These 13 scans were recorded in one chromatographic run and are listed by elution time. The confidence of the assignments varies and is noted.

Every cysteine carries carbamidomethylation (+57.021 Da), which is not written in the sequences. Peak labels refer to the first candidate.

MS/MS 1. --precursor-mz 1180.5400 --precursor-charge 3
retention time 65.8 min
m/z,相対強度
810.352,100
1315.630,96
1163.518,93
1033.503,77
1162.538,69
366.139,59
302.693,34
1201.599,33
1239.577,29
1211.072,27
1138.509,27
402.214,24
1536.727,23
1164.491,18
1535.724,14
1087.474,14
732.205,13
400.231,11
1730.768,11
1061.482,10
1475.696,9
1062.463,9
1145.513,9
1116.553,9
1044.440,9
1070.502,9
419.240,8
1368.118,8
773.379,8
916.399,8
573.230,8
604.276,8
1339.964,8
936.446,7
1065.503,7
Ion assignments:
400.231  y3
773.379  y7
936.446  y8
1033.503  y9
1315.630  y12
1535.724  y14
1070.502  y20²⁺
1162.538  y22²⁺
1211.072  y23²⁺
1239.577  y24²⁺
1368.118  y26²⁺
1475.696  y28²⁺
1062.463  b10
1061.482  y20-H2O²⁺
573.230  b6-NH3
1044.440  b10-H2O
1536.727  y14 M+1
Leading candidate: GGTNPYSQQQ(+0.98)GPPSGPQQGHGYPGQPYGSQTPQR
Probability: 0.25
Other contenders: GGTNPYSQQ(+0.98)QGPPSGPQQGHGYPGQPYGSQTPQR (prob. 0.25); GGTN(+0.98)PYSQQQGPPSGPQQGHGYPGQPYGSQTPQR (prob. 0.15); GGTNPYSQ(+0.98)QQGPPSGPQQGHGYPGQPYGSQTPQR (prob. 0.10)
Too few site-determining ions to place the modification firmly.

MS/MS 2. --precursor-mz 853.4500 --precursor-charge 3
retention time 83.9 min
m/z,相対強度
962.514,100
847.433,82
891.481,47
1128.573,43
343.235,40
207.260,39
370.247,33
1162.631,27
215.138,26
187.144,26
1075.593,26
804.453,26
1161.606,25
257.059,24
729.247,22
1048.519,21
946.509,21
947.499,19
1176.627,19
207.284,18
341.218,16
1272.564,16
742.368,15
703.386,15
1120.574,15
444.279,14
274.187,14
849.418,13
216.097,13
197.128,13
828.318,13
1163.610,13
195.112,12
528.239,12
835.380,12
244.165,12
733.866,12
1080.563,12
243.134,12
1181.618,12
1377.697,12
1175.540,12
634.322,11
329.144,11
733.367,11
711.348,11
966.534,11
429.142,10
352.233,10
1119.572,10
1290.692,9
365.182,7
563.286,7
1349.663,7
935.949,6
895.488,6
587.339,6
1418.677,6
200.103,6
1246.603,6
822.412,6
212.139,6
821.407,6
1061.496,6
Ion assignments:
343.235  y3
444.279  y4
703.386  y7
804.453  y8
891.481  y9
962.514  y10
1075.593  y11
1176.627  y12
1290.692  y13
1377.697  y14
370.247  b3
895.488  b9
966.534  b10
1080.563  b11
1181.618  b12
742.368  b15²⁺
352.233  b3-H2O
1163.610  b12-H2O
733.367  b15-H2O²⁺
733.866  b15-NH3²⁺
847.433  parent-H2O³⁺
187.144  TI-CO internal
197.128  PV internal
215.138  TI internal
216.097  NT internal
Leading candidate: KLQPGGSLNANTSNTIASTSATTPVK
Probability: 0.99
Modified residues: none

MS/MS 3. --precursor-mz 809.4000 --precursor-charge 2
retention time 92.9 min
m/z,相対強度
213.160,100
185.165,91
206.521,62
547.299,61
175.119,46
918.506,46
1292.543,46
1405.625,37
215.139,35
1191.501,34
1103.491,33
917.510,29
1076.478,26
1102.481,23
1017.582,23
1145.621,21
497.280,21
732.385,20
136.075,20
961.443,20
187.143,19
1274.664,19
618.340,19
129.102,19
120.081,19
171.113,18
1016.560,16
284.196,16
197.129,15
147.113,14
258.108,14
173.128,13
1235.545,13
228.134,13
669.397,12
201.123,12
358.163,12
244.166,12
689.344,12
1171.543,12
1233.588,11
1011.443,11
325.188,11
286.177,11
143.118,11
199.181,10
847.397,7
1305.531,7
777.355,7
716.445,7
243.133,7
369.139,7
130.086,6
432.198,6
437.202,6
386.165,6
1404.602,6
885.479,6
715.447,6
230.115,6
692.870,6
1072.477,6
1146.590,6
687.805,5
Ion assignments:
175.119  y1
547.299  y4
618.340  y5
732.385  y6
847.397  y7
961.443  y8
1076.478  y9
1191.501  y10
1292.543  y11
1405.625  y12
213.160  b2
185.165  a2
187.143  LT-CO internal
197.129  LT-H2O internal
215.139  LT internal
120.081  immonium F
Leading candidate: VILTDDNDNAPQFR
Probability: 0.99
Modified residues: none

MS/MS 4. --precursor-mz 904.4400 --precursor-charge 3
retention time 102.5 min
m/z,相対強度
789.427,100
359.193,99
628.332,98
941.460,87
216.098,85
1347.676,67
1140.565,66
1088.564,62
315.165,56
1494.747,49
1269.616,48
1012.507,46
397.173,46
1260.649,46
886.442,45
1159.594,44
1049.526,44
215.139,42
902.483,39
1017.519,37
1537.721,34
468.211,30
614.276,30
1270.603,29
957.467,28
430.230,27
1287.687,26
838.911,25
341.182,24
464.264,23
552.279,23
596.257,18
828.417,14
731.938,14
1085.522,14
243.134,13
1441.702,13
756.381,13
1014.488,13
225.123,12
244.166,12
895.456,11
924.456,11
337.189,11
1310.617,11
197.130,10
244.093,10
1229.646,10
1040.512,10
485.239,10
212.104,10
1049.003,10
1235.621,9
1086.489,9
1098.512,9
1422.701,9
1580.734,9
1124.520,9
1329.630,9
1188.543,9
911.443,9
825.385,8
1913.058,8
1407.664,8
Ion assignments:
359.193  y3
430.230  y4
628.332  y6
756.381  y7
941.460  y9
1012.507  y10
1140.565  y12
1269.616  y13
1049.003  y20²⁺
243.134  b2
614.276  b6
825.385  b8
1441.702  b13
341.182  y3-H2O
924.456  y9-NH3
828.417  y16-H2O²⁺
886.442  y17-NH3²⁺
1040.512  y20-NH3²⁺
225.123  b2-H2O
397.173  b4-H2O
468.211  b5-H2O
596.257  b6-H2O
1310.617  b12-H2O
215.139  a2
212.104  PN internal
244.093  GDA internal
552.279  PNPDK internal
Leading candidate: ELGDAQPNPDKYLEGAAGQQPTAPDK at M+1
Probability: 0.90
Modified residues: none

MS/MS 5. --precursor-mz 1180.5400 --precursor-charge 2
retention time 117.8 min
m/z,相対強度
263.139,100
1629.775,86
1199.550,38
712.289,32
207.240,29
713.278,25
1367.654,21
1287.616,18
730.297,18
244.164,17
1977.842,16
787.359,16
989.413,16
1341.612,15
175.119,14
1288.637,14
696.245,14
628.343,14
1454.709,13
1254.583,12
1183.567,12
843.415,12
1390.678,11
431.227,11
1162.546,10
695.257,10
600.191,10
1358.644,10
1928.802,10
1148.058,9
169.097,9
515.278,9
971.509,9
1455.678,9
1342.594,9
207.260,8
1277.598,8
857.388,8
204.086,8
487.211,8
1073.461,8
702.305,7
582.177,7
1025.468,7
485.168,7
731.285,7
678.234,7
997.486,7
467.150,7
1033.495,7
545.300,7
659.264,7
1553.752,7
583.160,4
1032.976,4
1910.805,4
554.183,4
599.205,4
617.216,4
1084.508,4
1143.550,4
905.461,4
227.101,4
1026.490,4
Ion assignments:
263.139  y2
431.227  y4
843.415  y8
971.509  y9
1143.550  y11
1287.616  y13
1358.644  y14
1629.775  y17
617.216  b6
730.297  b7
1928.802  b20
1341.612  y14-NH3
485.168  b5-H2O
599.205  b6-H2O
600.191  b6-NH3
712.289  b7-H2O
713.278  b7-NH3
1910.805  b20-H2O
702.305  a7
169.097  PA internal
487.211  PSSAGS internal
Leading candidate: ENGSDNLPSSAGSGDKPLSDPAPF at M+1
Probability: 0.90
Modified residues: none

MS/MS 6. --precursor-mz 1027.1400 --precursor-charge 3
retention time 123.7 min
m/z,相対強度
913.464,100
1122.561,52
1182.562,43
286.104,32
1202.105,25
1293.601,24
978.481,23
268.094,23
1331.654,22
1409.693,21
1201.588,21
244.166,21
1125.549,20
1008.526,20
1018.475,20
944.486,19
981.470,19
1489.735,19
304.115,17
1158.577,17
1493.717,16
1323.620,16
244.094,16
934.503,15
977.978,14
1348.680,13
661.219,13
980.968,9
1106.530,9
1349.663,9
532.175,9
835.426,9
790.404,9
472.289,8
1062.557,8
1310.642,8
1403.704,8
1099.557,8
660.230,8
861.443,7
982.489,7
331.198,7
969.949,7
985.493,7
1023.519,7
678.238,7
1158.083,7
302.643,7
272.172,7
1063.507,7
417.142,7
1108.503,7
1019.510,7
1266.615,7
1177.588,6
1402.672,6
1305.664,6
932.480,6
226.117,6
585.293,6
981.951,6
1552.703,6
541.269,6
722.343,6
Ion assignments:
244.166  y2
331.198  y3
913.464  y8
1125.549  y10
1182.562  y11
1310.642  y12
1409.693  y13
1023.519  y19²⁺
1122.561  y21²⁺
1158.083  y22²⁺
1201.588  y23²⁺
304.115  b3
678.238  b6
1293.601  y12-NH3
286.104  b3-H2O
417.142  b4-H2O
532.175  b5-NH3
660.230  b6-H2O
661.219  b6-NH3
244.094  NE internal
585.293  PTGITD internal
1158.577  y22²⁺ M+1
Leading candidate: (+42.01)-SSSMNESAPTGITDHIVQGPDPNLEESPK
Probability: 0.90
Modified residues: acetylation on the N-terminus

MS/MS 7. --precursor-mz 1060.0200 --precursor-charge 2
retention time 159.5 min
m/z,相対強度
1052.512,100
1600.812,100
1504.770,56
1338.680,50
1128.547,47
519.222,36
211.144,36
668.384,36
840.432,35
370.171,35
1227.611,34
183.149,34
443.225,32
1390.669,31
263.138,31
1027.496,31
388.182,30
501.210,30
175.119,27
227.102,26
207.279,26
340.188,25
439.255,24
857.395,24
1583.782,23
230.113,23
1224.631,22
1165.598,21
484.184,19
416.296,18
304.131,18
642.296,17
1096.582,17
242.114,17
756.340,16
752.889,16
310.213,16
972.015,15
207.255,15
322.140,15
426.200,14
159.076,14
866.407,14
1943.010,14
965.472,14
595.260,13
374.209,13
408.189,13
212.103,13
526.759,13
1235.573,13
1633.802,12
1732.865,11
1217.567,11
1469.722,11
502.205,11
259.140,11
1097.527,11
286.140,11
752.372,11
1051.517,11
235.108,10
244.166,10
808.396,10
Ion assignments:
263.138  y2
642.296  y5
756.340  y6
857.395  y7
1027.496  y9
1128.547  y10
1227.611  y11
1390.669  y12
1600.812  y14
159.076  b2
388.182  b4
519.222  b5
1583.782  y14-NH3
242.114  b3-H2O
370.171  b4-H2O
501.210  b5-H2O
374.209  PIY internal
Leading candidate: TGTQMPIYVTGITNHQNPF
Probability: 0.99
Modified residues: none

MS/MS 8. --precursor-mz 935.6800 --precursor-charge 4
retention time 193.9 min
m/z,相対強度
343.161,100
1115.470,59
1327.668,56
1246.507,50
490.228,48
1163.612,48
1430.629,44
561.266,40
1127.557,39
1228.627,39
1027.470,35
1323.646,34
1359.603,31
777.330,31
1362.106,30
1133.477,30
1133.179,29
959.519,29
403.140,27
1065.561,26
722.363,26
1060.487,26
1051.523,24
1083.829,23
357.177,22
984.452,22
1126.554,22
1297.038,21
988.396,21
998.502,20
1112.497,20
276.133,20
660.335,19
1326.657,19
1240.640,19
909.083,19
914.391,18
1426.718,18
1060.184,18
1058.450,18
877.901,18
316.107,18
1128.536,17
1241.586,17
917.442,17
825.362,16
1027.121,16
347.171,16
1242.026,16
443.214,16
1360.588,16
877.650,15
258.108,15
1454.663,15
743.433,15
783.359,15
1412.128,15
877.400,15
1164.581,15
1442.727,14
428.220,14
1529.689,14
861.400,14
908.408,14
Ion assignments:
316.107  y2
403.140  y3
777.330  y7
914.391  y8
1058.450  y10
1115.470  y11
1246.507  y12
1359.603  y13
1430.629  y14
1529.689  y15
877.400  y17²⁺
1112.497  y21²⁺
1362.106  y25²⁺
908.408  y25³⁺
1027.121  y28³⁺
1083.829  y30³⁺
343.161  b3
490.228  b4
561.266  b5
660.335  b6
917.442  b8
1297.038  y24-NH3²⁺
998.502  b9-H2O
984.452  b17-H2O²⁺
258.108  EQ internal
276.133  QF internal
347.171  QFA internal
357.177  VEQ internal
877.901  y17²⁺ M+1
Leading candidate: DVQFAVEQVLQEEHFDASHVALMGGSHGGFISCH at M+1
Probability: 0.80
Other contenders: DVQFAVEQVLQ(+0.98)EEHFDASHVALMGGSHGGFISCH (prob. 0.10)

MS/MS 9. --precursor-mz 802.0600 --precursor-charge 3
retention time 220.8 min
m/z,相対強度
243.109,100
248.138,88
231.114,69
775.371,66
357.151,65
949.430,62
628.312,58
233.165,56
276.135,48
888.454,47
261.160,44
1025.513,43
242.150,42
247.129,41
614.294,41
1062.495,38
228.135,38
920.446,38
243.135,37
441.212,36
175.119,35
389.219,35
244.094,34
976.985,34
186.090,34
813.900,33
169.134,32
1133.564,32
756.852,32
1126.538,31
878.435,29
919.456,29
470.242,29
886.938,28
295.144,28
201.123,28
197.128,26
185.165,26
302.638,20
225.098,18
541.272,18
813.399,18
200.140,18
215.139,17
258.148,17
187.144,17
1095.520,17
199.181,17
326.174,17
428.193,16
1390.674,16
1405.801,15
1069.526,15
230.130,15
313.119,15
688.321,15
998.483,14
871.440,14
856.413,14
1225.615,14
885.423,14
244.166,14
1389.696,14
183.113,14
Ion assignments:
243.109  y2
357.151  y3
470.242  y4
541.272  y5
628.312  y6
775.371  y7
888.454  y8
1025.513  y9
756.852  y13²⁺
813.399  y14²⁺
886.938  y15²⁺
276.135  b2
389.219  b3
225.098  y2-H2O
871.440  y8-NH3
614.294  b5-NH3
248.138  a2
813.900  y14²⁺ M+1
Leading candidate: QFLNQFLEQETHLFSAINSH at M+1
Probability: 0.65
Other contenders: QFLN(+0.98)QFLEQETHLFSAINSH (prob. 0.10); QFLNQ(+0.98)FLEQETHLFSAINSH (prob. 0.10)

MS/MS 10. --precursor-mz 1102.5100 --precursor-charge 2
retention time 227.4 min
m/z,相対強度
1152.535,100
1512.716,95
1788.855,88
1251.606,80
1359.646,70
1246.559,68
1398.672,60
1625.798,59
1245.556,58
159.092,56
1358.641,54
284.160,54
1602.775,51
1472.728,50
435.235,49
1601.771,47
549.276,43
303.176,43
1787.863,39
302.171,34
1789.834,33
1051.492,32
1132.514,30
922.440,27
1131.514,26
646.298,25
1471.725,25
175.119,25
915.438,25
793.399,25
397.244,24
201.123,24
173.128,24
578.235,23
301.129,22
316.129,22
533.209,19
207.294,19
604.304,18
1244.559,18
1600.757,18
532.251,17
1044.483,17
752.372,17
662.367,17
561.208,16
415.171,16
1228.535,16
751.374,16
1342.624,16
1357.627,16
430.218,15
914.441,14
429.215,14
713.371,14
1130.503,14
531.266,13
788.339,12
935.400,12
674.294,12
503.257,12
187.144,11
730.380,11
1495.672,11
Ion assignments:
175.119  y1
435.235  y3
549.276  y4
662.367  y5
793.399  y6
922.440  y7
1251.606  y10
1398.672  y11
1512.716  y12
1625.798  y13
1788.855  y14
301.129  b3
415.171  b4
578.235  b5
1051.492  b9
1152.535  b10
531.266  y4-H2O
532.251  y4-NH3
1495.672  y12-NH3
561.208  b5-NH3
674.294  b6-NH3
788.339  b7-NH3
935.400  b8-NH3
173.128  VT-CO internal
201.123  VT internal
159.092  immonium W
Leading candidate: GGWNYLNFVTEEMINPYR at M+1
Probability: 0.90
Modified residues: none

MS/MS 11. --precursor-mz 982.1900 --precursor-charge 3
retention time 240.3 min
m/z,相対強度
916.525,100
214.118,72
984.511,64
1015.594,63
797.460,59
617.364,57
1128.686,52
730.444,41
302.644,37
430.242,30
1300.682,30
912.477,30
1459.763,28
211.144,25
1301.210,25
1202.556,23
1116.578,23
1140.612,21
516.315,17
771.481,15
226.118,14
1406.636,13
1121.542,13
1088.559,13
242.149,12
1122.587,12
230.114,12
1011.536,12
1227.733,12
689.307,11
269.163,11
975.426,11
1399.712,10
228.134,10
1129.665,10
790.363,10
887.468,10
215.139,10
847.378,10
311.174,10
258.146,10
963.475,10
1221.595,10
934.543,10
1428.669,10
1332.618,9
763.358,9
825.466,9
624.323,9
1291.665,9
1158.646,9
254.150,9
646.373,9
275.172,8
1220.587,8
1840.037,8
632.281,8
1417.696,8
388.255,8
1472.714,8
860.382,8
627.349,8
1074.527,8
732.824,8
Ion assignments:
275.172  y2
388.255  y3
516.315  y4
617.364  y5
730.444  y6
916.525  y7
1015.594  y8
1128.686  y9
1227.733  y10
1840.037  y16
214.118  b3
258.146  y2-NH3
226.118  AGP internal
242.149  GLA internal
Leading candidate: AAAMN(+0.98)GLAGPLHGLANQEVLVWLTQLQK
Probability: 0.30
Other contenders: AAAMNGLAGPLHGLANQ(+0.98)EVLVWLTQLQK (prob. 0.30); AAAMNGLAGPLHGLANQEVLVWLTQLQK at M+1 (prob. 0.20); AAAMNGLAGPLHGLAN(+0.98)QEVLVWLTQLQK (prob. 0.10)

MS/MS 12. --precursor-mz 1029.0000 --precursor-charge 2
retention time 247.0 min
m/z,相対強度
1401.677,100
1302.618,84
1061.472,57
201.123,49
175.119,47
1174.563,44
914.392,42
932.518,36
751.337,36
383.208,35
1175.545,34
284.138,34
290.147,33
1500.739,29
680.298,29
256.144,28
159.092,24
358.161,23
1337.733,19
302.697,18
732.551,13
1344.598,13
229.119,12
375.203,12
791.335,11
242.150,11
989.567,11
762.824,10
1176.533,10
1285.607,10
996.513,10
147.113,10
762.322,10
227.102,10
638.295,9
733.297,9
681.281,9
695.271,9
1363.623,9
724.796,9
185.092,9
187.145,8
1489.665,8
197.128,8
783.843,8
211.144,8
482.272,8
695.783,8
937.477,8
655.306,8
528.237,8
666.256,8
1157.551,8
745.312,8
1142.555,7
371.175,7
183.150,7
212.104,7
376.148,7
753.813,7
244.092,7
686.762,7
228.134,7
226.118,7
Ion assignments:
175.119  y1
290.147  y2
680.298  y5
751.337  y6
914.392  y7
1061.472  y8
1174.563  y9
1302.618  y10
1401.677  y11
1500.739  y12
996.513  b9
1285.607  y10-NH3
638.295  b6-H2O
185.092  SP internal
228.134  VQ internal
242.150  QL internal
244.092  QD internal
256.144  PW-CO internal
284.138  PW internal
383.208  PWV internal
482.272  PWVV internal
159.092  immonium W
Leading candidate: AN(+0.98)SPWVVQLFYAFQDDR
Probability: 0.70
Other contenders: ANSPWVVQLFYAFQDDR at M+1 (prob. 0.25)
Either deamidation, or the instrument picked a heavier isotope.

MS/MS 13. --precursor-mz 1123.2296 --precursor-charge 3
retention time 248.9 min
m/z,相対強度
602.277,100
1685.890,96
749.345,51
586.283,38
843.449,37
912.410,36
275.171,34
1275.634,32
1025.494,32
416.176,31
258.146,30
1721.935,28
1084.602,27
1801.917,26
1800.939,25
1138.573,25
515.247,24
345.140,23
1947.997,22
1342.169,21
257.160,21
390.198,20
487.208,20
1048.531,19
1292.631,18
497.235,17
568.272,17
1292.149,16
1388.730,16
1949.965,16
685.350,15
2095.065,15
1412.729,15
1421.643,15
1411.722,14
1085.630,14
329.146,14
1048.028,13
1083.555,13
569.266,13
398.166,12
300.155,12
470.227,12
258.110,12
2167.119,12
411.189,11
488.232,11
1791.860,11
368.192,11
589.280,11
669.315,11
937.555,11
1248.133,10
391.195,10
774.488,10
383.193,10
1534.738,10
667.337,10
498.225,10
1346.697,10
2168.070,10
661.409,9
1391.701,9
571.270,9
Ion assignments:
275.171  y2
390.198  y3
602.277  y5
749.345  y6
912.410  y7
1025.494  y8
1138.573  y9
1275.634  y10
1388.730  y11
1685.890  y14
843.449  y14²⁺
1800.939  y15
1947.997  y16
2095.065  y17
1048.028  y17²⁺
1083.555  y18²⁺
1248.133  y21²⁺
1342.169  y23²⁺
1391.701  y24²⁺
258.146  b3
515.247  b5
586.283  b6
685.350  b7
257.160  y2-H2O
487.208  y4-H2O
368.192  b4-H2O
497.235  b5-H2O
498.225  b5-NH3
568.272  b6-H2O
569.266  b6-NH3
667.337  b7-H2O
258.110  QE internal
300.155  EAV internal
329.146  QEA internal
345.140  SQE internal
416.176  ASQE internal
1048.531  y17²⁺ M+1
Leading candidate: VASQEAVTSSELAFFDPSLLHLLYFPDDQK
Probability: 0.99
Modified residues: none

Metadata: This one is from Homo sapiens. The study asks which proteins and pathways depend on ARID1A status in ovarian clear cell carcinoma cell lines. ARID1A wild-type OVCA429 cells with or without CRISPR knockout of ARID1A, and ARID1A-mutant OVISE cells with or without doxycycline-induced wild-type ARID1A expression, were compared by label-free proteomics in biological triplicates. The data were collected using HCD fragmentation.